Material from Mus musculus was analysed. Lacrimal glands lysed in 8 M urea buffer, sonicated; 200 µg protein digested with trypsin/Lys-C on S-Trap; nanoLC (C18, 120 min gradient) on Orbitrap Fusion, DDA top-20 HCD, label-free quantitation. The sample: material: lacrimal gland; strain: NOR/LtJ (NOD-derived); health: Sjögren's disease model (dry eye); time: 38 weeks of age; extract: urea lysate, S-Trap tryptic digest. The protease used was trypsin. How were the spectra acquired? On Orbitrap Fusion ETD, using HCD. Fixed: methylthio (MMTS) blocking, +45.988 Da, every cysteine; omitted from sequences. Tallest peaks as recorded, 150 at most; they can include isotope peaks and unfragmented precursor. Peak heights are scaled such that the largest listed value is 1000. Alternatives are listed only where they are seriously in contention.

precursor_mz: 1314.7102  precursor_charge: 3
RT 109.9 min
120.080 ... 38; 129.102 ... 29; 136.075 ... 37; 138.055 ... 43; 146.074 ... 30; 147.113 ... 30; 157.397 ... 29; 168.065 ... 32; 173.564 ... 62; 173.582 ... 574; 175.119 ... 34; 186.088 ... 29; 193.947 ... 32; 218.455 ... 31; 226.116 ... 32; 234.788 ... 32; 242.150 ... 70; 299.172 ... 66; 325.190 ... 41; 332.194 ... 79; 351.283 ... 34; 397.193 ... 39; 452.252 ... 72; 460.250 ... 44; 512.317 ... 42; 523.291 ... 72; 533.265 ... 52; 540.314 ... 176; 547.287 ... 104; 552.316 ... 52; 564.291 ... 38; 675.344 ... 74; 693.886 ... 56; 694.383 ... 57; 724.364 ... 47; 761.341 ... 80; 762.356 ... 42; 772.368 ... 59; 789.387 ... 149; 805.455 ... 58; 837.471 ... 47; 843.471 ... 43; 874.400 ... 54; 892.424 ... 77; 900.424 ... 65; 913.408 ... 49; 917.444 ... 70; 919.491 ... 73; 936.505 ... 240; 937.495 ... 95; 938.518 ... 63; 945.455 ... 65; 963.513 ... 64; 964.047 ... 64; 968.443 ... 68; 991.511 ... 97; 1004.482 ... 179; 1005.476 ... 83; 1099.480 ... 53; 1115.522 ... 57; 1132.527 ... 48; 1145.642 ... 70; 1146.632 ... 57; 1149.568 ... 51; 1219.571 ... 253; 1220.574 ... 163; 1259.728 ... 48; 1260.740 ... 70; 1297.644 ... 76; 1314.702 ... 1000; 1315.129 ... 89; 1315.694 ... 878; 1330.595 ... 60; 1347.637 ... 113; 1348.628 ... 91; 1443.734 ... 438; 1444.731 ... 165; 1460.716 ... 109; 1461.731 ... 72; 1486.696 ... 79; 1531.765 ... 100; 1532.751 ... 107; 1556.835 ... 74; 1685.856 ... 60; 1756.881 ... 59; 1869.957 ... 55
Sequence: QGLLGAPPAMPLLSGPALSTALLQLALQSQSQNQSQGQK
How sure: firm, 99%
Next best: none in contention
Modified residues: none
Elemental formula: C171H289N49O55S
Calculated monoisotopic mass: 3941.1044 Da
Error: +1.1 ppm
Backbone bonds with an ion: 19 of 38
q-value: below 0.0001
Assigned peaks:
129.102  y1-H2O
147.113  y1
186.088  b2
242.150  internal LQ
299.172  b3
332.194  y3
397.193  internal PPAM
452.252  b5-NH3
460.250  y4
512.317  a6
523.291  b6-NH3
540.314  b6
547.287  y5
675.344  y6
772.368  y7-NH3
789.387  y7
805.455  b9
900.424  y8-NH3
917.444  y8
936.505  b10
991.511  y18-NH3^2+
1004.482  y9
1005.476  y9 13C
1115.522  y10-NH3
1132.527  y10
1219.571  y11
1220.574  y11 13C
1259.728  b13
1260.740  b13 13C
1330.595  y12-NH3
1347.637  y12
1460.716  y13
1461.731  y13 13C
1531.765  y14